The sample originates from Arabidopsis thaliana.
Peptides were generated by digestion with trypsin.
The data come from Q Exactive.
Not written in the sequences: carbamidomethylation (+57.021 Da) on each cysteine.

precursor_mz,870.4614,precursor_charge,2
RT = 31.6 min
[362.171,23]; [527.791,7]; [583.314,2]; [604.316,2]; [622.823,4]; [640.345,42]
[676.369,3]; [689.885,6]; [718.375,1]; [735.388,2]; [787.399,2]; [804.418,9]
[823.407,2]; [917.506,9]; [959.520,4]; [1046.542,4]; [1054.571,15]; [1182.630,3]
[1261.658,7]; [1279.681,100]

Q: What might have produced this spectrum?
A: FDVVPQHIQNQLSSK (confidence 0.99)

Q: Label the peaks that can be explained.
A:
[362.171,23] b_3; [527.791,7] y_9^2; [583.314,2] y_10-NH3^2; [604.316,2] none; [622.823,4] none; [640.345,42] y_11^2
[676.369,3] y_6; [689.885,6] y_12^2; [718.375,1] none; [735.388,2] none; [787.399,2] y_7-NH3; [804.418,9] y_7
[823.407,2] b_7; [917.506,9] y_8; [959.520,4] none; [1046.542,4] b_9-H2O; [1054.571,15] y_9; [1182.630,3] y_10
[1261.658,7] y_11-H2O; [1279.681,100] y_11